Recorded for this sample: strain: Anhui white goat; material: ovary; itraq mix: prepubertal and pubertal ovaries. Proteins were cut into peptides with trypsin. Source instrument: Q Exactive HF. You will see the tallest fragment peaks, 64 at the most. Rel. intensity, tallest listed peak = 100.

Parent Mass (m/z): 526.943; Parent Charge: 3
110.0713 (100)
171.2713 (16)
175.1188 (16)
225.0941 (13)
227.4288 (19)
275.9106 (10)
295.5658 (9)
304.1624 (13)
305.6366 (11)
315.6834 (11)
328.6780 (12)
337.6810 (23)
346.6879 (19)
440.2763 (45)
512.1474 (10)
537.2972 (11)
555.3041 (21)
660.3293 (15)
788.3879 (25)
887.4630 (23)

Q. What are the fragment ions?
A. 175.1188 [y1] | 304.1624 [y2] | 660.3293 [y5] | 788.3879 [y6] | 887.4630 [y7] | 555.3041 [b2] | 346.6879 [b3 2+] | 537.2972 [b2-H2O] | 337.6810 [b3-H2O 2+] | 440.2763 [a1] | 110.0713 [imm. H]

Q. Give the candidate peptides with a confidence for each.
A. [+304.2054]-YSHVQEVQER (confidence 99%)

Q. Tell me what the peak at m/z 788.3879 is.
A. Ion y6 is the peak at m/z 788.3879: the last 6 residues (QEVQER), charge 1+.

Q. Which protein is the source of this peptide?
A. ubiquitinyl hydrolase 1 (USP9Y, A0A452EIX4), residues 647 to 656; the same sequence is also encoded elsewhere (other genes: 1).

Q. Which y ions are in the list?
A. y1, y2, y5, y6 and y7.

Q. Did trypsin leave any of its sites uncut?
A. None were missed.